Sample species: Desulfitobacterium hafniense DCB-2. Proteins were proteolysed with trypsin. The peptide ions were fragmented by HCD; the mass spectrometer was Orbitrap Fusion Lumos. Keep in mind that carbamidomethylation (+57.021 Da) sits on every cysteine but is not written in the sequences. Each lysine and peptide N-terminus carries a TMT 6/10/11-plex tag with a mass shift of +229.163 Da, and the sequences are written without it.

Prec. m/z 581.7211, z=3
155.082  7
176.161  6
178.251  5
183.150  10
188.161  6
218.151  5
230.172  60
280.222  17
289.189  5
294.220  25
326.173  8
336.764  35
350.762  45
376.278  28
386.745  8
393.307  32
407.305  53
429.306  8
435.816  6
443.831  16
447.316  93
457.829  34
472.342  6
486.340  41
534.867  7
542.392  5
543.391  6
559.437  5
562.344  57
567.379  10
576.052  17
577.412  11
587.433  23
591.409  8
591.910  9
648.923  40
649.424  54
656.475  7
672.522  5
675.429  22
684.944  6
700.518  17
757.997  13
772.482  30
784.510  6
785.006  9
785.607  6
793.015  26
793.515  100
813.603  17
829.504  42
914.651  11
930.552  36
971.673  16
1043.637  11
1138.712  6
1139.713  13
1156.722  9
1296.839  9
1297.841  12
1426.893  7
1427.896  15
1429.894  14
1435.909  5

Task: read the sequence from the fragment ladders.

Precursor neutral mass is 1742.141 Da (m/z 581.7211, charge state 3+).

The y series is read from the C-terminus and starts from water plus a proton (19.018):
y1 376.278: +357.260 = K(+229.16)
y2 447.316: +71.038 = A
y3 562.344: +115.028 = D
y4 675.429: +113.085 = L/I
y5 772.482: +97.053 = P
y6 829.504: +57.022 = G
y7 930.552: +101.048 = T
y8 1043.637: +113.085 = L/I
y9 1156.722: +113.085 = L/I
From the last y ion to the intact peptide (MH+): 586.43 = K(+229.16) with the terminal +229.16

b ladder, starting at 1.007 for a proton, read from the N-terminus:
b1 587.433: +586.426 = K(+229.16) with the terminal +229.16
b2 700.518: +113.085 = L/I
b3 813.603: +113.085 = L/I
b4 914.651: +101.048 = T
b5 971.673: +57.022 = G
b(n) 1296.839: +325.166 = an unread stretch
Step from the last b ion to MH+ less water: 428.30 = possibly A + K(+229.16) (order not shown)

The assignment is KLLTGPLDAK, and calculation gives its mass as 1742.127 Da. The ladders do not distinguish L from I.

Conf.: very high, 99%
Assigned peaks:
internal GP: 155.082
intact tag: 230.172
b1^2+: 294.220
internal PLD: 326.173
b2^2+: 350.762
y1: 376.278
y5^2+: 386.745
b3^2+: 407.305
y2-18: 429.306
y2: 447.316
b4^2+: 457.829
b5^2+: 486.340
b6^2+: 534.867
a1: 559.437
y3: 562.344
b1: 587.433
b7^2+: 591.409
b7^2+ M+1: 591.910
b8^2+: 648.923
b8^2+ M+1: 649.424
a2: 672.522
y4: 675.429
b2: 700.518
y5: 772.482
a3: 785.607
b3: 813.603
y6: 829.504
b4: 914.651
y7: 930.552
b5: 971.673
y8: 1043.637
y9-18: 1138.712
y9: 1156.722
b8: 1296.839
b8 M+1: 1297.841